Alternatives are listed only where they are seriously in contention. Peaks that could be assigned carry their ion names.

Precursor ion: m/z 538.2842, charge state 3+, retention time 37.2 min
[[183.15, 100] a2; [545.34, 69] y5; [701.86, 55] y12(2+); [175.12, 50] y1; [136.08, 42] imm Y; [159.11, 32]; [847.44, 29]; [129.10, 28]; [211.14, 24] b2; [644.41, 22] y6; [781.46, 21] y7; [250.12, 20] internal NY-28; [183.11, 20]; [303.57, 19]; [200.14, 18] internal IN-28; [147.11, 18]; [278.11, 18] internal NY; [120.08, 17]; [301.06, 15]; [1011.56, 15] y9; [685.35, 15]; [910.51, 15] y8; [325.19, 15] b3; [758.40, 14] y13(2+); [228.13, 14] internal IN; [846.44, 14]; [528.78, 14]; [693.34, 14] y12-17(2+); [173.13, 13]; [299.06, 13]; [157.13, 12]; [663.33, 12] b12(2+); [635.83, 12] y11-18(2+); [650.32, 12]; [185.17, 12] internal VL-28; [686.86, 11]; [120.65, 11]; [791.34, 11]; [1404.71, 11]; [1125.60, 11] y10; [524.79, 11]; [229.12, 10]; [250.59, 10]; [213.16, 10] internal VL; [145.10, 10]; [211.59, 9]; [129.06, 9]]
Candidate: PINYNTEHVGTVLR
Estimated confidence: confident
PTMs: none
Theoretical neutral mass: 1611.8369 Da
Intensity explained: 61%
Protein: Prostaglandin reductase-3 (PTGR3, Q24K16)
Residues: 221-234
Observed mass: 1611.831 Da
Order not fixed by the main ion series: G10-V12

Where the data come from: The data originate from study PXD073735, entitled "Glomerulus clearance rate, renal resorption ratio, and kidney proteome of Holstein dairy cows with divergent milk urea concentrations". The sample was prepared from Bos taurus. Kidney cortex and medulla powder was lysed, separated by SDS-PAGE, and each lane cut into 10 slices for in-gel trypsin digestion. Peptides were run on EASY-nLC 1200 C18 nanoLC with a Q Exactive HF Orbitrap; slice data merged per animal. The sample: strain: German Holstein; material: kidney cortex and medulla; medium: total mixed ration, 15% crude protein. Digestion of the proteins employed trypsin. The instrument used was Q Exactive HF.